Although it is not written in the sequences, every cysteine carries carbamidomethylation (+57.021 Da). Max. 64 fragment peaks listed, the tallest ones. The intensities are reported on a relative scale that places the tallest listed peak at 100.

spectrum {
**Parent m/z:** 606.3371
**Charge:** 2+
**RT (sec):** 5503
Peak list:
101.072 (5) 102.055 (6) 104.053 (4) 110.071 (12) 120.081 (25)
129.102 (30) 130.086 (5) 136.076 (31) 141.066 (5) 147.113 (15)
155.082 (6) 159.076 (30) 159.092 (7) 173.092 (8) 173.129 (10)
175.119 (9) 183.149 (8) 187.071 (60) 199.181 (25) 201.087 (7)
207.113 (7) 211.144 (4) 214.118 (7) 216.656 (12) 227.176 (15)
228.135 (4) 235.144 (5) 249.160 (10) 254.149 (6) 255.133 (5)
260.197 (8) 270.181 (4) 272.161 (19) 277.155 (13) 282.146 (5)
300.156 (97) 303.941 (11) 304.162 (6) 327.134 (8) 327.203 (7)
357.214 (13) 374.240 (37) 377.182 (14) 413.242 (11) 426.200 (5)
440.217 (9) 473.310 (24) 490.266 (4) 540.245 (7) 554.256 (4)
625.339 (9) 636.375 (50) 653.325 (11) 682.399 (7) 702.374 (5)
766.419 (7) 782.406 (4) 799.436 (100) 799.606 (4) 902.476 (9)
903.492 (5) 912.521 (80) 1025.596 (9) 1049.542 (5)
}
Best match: DAILYYVNLK (prob. 99%)
Modified residues: none; Formula: C58H90N12O16; Calculated mass: 1210.6598 Da; Error: -0.1 ppm; Matched intensity: 76%; Backbone bonds with an ion: 8 of 9; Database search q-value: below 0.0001; Source protein: Alpha-1B-glycoprotein (A1bg, Q19LI2); Position in protein: 273-282; Observed mass: 1210.660 Da
Explained peaks:
* 799.436 = y6
* 300.156 = b3
* 912.521 = y7
* 187.071 = b2
* 636.375 = y5
* 374.240 = y3
* 136.076 = imm Y
* 159.076 = a2
* 129.102 = y1-H2O
* 199.181 = internal IL-CO
* 473.310 = y4
* 272.161 = a3
* 147.113 = y1
* 227.176 = internal IL
* 377.182 = internal YVN
* 357.214 = y3-NH3
* 277.155 = internal LY
* 413.242 = b4
* 249.160 = internal LY-CO
* 1025.596 = y8
* 440.217 = internal LYY
* 260.197 = y2
* 327.134 = internal YY
* 540.245 = internal YYVN
* 214.118 = internal VN
* 327.203 = internal VNL
* 282.146 = b3-H2O
* 426.200 = internal YYV
* 130.086 = y1-NH3
* 490.266 = internal YVNL
* 782.406 = y6-NH3
* 228.135 = internal NL

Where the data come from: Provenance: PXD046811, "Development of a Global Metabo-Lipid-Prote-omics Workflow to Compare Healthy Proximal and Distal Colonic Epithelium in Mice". The sample was prepared from Mus musculus. The protease here was trypsin. Fragment spectra were generated by HCD and measured on Q Exactive HF-X.